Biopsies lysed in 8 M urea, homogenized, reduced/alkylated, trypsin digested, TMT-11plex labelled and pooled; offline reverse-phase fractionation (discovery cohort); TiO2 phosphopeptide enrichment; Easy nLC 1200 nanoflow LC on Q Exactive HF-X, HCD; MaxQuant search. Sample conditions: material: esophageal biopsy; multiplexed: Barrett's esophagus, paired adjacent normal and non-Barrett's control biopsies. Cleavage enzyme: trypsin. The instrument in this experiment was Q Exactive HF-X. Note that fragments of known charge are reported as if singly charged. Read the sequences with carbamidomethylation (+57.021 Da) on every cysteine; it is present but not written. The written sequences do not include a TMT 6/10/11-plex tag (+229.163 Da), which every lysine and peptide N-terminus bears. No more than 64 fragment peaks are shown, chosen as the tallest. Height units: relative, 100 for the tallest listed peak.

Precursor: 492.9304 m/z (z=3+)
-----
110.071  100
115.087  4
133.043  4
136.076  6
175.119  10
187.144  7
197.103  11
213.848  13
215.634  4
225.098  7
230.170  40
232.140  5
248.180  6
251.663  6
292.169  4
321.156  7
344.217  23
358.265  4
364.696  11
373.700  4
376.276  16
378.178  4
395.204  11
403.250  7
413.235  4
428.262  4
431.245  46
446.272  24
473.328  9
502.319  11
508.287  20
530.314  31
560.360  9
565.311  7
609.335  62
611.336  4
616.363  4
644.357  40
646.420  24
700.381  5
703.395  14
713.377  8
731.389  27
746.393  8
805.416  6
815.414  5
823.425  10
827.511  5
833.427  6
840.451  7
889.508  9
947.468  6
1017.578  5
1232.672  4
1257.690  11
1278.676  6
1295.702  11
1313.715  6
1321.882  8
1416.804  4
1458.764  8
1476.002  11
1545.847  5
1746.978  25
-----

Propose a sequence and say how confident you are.
NSVNSHTIGRY
Probability: 0.99

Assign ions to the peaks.
imm H at 110.071 | imm Y at 136.076 | internal-SH-CO at 197.103 | internal-SH at 225.098 | whole tag at 230.170 | y2-NH3 at 321.156 | b1 at 344.217 | y6-H2O²⁺ at 364.696 | y6²⁺ at 373.700 | y3-NH3 at 378.178 | y3 at 395.204 | a2 at 403.250 | b2-H2O at 413.235 | internal-TIGR at 428.262 | b2 at 431.245 | a3 at 502.319 | y4 at 508.287 | b3 at 530.314 | y5 at 609.335 | a4 at 616.363 | b4 at 644.357 | a5 at 703.395 | b5-H2O at 713.377 | b5 at 731.389 | y6 at 746.393 | y7-H2O at 815.414 | y7 at 833.427 | y8 at 947.468 | b10-NH3 at 1278.676 | b10 at 1295.702